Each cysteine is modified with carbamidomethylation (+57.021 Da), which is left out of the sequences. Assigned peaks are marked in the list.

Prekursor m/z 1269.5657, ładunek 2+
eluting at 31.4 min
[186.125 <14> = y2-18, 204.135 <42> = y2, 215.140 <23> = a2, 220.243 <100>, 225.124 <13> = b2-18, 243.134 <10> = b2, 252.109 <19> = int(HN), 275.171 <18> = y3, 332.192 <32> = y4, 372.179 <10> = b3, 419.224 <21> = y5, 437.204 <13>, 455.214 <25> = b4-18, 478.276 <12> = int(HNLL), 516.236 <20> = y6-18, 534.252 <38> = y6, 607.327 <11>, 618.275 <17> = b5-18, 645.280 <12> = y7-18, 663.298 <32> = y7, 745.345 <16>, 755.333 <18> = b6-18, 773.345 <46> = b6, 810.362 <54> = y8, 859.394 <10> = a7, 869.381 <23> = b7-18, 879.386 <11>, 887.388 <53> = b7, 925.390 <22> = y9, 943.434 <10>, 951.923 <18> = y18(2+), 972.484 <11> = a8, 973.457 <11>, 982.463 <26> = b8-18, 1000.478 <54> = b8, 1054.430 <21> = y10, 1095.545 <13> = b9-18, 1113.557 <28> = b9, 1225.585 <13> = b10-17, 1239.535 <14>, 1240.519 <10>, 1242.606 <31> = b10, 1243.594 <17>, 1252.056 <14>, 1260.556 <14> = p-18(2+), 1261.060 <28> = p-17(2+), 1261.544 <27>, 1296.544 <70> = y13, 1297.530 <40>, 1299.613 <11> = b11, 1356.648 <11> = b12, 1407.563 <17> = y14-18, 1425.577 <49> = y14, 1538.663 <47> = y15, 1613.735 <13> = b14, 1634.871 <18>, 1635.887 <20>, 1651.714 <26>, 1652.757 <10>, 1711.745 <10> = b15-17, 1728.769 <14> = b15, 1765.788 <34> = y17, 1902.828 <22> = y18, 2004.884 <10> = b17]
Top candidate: EIETYHNLLEGGQEDFES(+27.99)SGAGK (fairly high)
Mods: formylation on S18; Formula: C108H160N28O43; Theoretical neutral mass: 2537.1194 Da; Cleavages seen: 19 of 22; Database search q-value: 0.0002; Observed mass: 2537.117 Da; Residues whose order the peaks leave open: E1-I2, T4-Y5, G22-K23

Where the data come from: The origin of the sample is Toxoplasma gondii RH. Recorded for this sample: strain: RH TIR1; material: tachyzoites grown in human foreskin fibroblasts; genotype: parental (RHTIR1); treatment: no auxin (IAA); time: 48 h post-infection; extract: anti-HA immunoprecipitate. Proteins were proteolysed with trypsin. MS instrument: Q Exactive HF | fragmentation: HCD.